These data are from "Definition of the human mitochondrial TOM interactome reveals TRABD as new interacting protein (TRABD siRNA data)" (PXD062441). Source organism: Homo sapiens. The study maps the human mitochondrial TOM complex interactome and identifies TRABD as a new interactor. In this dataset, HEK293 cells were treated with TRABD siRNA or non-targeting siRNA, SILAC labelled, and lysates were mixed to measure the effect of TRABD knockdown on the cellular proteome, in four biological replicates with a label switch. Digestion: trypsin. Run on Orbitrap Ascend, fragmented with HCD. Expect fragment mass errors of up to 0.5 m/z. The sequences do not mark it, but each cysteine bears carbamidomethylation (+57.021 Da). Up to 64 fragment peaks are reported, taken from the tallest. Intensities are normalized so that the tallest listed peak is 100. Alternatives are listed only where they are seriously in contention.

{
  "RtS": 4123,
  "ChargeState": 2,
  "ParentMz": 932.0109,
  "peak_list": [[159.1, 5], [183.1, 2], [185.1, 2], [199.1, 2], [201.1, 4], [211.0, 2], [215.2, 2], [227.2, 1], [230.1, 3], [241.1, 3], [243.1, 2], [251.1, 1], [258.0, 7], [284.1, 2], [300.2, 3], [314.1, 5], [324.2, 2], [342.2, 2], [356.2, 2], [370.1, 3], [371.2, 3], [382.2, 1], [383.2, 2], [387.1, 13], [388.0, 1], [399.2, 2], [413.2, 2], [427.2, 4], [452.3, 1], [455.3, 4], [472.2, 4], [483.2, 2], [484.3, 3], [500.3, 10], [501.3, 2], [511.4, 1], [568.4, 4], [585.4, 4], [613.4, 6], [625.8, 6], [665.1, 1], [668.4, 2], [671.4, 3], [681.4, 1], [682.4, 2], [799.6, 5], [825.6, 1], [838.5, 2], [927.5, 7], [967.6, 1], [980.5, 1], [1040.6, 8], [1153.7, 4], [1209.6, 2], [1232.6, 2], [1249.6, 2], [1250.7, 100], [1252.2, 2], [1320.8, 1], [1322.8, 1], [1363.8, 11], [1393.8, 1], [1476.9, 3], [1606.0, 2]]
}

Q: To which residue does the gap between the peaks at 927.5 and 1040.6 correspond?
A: Measured gap 113.1 versus residue mass 113.1: a match to leucine or isoleucine (L/I).

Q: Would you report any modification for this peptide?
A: Yes, modified as follows: a heavy SILAC label on R15.

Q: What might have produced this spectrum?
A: WAELLPLLQQCQVVR(+10.01), 99%

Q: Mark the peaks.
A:
- 185.1: y1
- 230.1: a2
- 241.1: b2-17
- 258.0: b2
- 370.1: b3-17
- 387.1: b3
- 388.0: b3 13C
- 472.2: a4
- 500.3: b4
- 501.3: b4 13C
- 511.4: y4
- 585.4: a5
- 613.4: b5
- 625.8: y10^2
- 671.4: y5
- 799.6: y6
- 927.5: y7
- 1040.6: y8
- 1153.7: y9
- 1232.6: y10-18
- 1250.7: y10
- 1363.8: y11
- 1476.9: y12
- 1606.0: y13